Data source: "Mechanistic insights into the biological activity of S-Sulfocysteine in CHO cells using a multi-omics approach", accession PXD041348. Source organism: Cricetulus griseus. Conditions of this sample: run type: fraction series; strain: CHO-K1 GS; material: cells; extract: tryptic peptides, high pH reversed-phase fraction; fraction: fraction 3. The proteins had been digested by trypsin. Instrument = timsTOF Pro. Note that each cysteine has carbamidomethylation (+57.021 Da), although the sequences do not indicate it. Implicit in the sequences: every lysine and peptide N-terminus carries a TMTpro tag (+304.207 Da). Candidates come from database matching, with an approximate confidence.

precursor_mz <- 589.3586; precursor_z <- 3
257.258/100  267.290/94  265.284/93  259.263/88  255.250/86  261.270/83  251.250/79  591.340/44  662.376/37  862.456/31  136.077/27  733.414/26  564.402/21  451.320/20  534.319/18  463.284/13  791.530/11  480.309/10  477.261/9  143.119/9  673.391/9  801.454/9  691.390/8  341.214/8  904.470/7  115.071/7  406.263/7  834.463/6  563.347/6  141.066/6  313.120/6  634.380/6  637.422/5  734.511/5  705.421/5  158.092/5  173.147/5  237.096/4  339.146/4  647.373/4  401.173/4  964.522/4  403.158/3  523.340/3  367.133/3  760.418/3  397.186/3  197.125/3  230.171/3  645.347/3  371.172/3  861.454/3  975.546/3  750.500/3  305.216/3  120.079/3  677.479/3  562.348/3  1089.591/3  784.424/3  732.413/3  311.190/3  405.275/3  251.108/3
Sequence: TGQAAELGGLLK
Conf.: 99%
Modifications: only the fixed ones
Chemical formula: C66[13C]14H138N16[15N]4O23
Error: -3.1 ppm
Matched intensity: 23%
Bond coverage: 11 of 11
Source protein: 26S proteasome non-ATPase regulatory subunit 11 (Psmd11, A0A8C2M5J1)
Position in protein: 60-71
Species: Cricetulus griseus
Observed mass: 1765.054 Da
Peak labels: {"305.216": "intact tag", "406.263": "b1", "451.320": "y1", "463.284": "b2", "563.347": "a3", "564.402": "y2", "591.340": "b3", "634.380": "a4", "645.347": "b4-NH3", "662.376": "b4", "677.479": "y3", "705.421": "a5", "733.414": "b5", "734.511": "y4", "791.530": "y5", "834.463": "a6", "862.456": "b6", "975.546": "b7", "1089.591": "b9"}
Probably mixed in: ASAPESGLLSKV, 3+, precursor 589.69. Ions: b3 534.319, y3 637.422, y4 750.500, b5 760.418, b7 904.470